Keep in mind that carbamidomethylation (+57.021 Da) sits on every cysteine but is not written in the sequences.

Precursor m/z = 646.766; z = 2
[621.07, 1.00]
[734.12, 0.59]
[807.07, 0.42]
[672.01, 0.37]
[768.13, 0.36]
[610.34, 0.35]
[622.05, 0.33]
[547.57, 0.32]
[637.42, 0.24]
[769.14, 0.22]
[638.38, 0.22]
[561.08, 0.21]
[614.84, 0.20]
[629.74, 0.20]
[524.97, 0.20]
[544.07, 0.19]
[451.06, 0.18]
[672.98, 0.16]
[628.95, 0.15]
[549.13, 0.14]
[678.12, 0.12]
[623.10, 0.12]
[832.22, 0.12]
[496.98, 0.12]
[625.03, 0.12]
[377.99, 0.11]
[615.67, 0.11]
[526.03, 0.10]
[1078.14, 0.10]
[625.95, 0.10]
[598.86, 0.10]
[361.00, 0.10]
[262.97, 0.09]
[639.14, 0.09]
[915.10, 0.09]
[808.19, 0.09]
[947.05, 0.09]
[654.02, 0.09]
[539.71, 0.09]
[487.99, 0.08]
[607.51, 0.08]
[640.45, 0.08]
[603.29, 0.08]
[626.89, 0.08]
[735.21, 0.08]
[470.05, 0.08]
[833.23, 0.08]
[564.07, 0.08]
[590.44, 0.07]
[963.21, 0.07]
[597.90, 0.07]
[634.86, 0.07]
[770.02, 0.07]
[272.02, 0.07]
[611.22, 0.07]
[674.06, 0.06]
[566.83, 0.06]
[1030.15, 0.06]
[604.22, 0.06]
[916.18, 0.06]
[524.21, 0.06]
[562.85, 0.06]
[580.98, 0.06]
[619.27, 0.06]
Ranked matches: {"M[+15.9949]DDFFPYADR": "99%"}
Calculated monoisotopic mass: 1291.5179 Da
Explained intensity: 36%
Backbone bonds with an ion: 6 of 9
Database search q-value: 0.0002
Order not shown by the fragments: M1-D2, A8-R10
Peak labels: 262.97 = b_2; 272.02 = y_2-18; 361.00 = y_3; 377.99 = b_3; 496.98 = a_4; 524.21 = y_4; 524.97 = b_4; 564.07 = y_9-18^2+; 621.07 = y_5; 622.05 = y_5 isotope; 637.42 = parent-18^2+; 654.02 = b_5-18; 672.01 = b_5; 672.98 = b_5 isotope; 768.13 = y_6; 915.10 = y_7 or b_7-17; 1030.15 = y_8

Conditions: Digestion was done with trypsin. Fragment ions were generated by CID. Fragment m/z values are accurate only to about 0.5.